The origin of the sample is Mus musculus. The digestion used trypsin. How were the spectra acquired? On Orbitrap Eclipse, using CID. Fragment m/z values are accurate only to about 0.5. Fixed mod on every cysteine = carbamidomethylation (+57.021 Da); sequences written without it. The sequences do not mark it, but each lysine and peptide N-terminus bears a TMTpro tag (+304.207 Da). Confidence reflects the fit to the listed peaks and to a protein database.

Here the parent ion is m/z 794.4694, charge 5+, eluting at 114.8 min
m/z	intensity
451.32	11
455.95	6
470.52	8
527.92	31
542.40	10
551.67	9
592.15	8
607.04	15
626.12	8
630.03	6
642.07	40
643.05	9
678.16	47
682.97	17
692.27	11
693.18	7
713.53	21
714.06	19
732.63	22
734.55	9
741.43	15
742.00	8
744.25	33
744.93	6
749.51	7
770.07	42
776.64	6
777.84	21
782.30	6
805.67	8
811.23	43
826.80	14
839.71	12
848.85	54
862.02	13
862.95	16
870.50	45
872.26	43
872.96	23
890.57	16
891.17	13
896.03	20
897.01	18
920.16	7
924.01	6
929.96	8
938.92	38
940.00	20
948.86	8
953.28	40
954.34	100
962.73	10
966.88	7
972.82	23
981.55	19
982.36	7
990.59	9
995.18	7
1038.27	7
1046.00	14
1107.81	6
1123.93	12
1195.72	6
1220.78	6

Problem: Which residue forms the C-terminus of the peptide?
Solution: Lysine, K.

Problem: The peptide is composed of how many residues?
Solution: 27 amino acid residues.

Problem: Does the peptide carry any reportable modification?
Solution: Modifications to report: none.

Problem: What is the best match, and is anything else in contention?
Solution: SKDDQVTVIGAGVTLHEALAAAESLKK
Posterior probability: 0.99

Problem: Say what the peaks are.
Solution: y1 +K = 451.32; y4²⁺ +SLK = 542.40; y5²⁺ +E = 607.04; y7²⁺ +AA = 678.16; y8²⁺ +A = 713.53; y9²⁺ +L = 770.07; y10²⁺ +A = 805.67; y13²⁺ +LHE = 995.18; y14²⁺ +T = 1046.00; y16²⁺ +GV = 1123.93; y16³⁺ = 749.51; b3²⁺ +SKD = 470.52; b4²⁺ +D = 527.92; b5²⁺ +Q = 592.15; b8²⁺ +VTV = 741.43; b10²⁺ +IG = 826.80; b11²⁺ +A = 862.02; b14²⁺ +GVT = 990.59; b16³⁺ +LH = 744.25; b18³⁺ +EA = 811.23; b19³⁺ +L = 848.85; b20³⁺ +A = 872.26; b21³⁺ +A = 896.03; b23³⁺ +AE = 962.73; y5-NH3 = 1195.72; b14-H2O²⁺ = 981.55; b15-H2O²⁺ = 1038.27

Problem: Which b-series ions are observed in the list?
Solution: b3, b4, b5, b8, b10, b11, b14, b16, b18, b19, b20, b21 and b23.

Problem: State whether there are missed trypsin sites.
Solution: 2 (after K2 and K26).

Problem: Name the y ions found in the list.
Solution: y1, y4, y5, y7, y8, y9, y10, y13, y14 and y16.

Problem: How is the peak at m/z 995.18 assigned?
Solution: The m/z 995.18 peak is y13²⁺, meaning the last 13 residues (LHEALAAAESLKK), charge 2+.